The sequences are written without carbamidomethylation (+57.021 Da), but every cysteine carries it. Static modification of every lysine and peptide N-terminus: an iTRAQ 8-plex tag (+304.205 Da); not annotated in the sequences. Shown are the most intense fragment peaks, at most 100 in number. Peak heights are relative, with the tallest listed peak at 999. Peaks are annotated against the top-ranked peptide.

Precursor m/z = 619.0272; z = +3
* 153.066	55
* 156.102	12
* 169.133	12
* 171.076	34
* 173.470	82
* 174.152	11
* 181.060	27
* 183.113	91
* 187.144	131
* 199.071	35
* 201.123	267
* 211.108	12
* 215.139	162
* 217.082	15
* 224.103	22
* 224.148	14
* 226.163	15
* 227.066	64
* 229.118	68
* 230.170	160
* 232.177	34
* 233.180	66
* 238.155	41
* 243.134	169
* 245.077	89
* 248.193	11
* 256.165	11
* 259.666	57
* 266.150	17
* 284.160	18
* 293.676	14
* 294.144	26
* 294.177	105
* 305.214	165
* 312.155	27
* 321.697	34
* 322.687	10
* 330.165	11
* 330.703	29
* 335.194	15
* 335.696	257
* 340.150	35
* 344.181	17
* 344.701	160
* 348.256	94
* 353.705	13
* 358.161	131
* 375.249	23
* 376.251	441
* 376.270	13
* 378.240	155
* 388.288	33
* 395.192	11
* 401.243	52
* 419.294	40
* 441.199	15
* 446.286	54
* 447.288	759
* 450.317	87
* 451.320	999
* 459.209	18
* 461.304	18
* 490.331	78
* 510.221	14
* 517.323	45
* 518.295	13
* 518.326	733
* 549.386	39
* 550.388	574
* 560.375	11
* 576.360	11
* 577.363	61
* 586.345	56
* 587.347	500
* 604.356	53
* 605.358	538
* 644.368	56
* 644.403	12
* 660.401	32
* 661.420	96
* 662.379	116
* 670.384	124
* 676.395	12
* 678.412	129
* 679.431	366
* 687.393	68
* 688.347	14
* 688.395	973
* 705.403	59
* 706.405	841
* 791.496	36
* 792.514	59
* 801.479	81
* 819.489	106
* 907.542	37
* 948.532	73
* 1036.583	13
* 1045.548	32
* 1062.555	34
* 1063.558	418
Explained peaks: 451.320 (y1 +K), 226.163 (y1²⁺), 550.388 (y2 +V), 679.431 (y3 +E), 792.514 (y4 +I), 907.542 (y5 +D), 1036.583 (y6 +E), 376.251 (b1 +A), 447.288 (b2 +A), 518.326 (b3 +A), 605.358 (b4 +S), 706.405 (b5 +T), 819.489 (b6 +L), 948.532 (b7 +E), 1063.558 (b8 +D), 661.420 (y3-H2O), 587.347 (b4-H2O), 688.395 (b5-H2O), 801.479 (b6-H2O), 1045.548 (b8-H2O), 348.256 (a1), 419.294 (a2), 490.331 (a3), 577.363 (a4), 678.412 (a5), 791.496 (a6), 187.144 (int(TL-CO)), 201.123 (int(DI-CO)), 215.139 (int(TL)), 217.082 (int(ED-CO)), 227.066 (int(ED-H2O)), 229.118 (int(DI)), 243.134 (int(LE)), 245.077 (int(ED)), 340.150 (int(LED-H2O)), 344.181 (int(TLE)), 358.161 (int(LED)), 459.209 (int(TLED)), 305.214 (tag ion)
Assignment: AAASTLEDIEVK
Assignment confidence: 99%
Alternatives: none close
Mods: only the fixed ones
Chemical formula: C67[13C]14H139N19[15N]2O27
Calculated mass: 1854.0560 Da
Precursor error: +2.0 ppm
Backbone bonds with an ion: 11 of 11
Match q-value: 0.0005
Organism: Saccharomyces cerevisiae
Measured neutral mass: 1854.060 Da
Residues whose order the peaks leave open: none

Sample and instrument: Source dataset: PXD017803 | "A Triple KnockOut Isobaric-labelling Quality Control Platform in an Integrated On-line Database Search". Organism of origin: Saccharomyces cerevisiae. Enzymatic digestion was performed using trypsin. Dissociation method: HCD.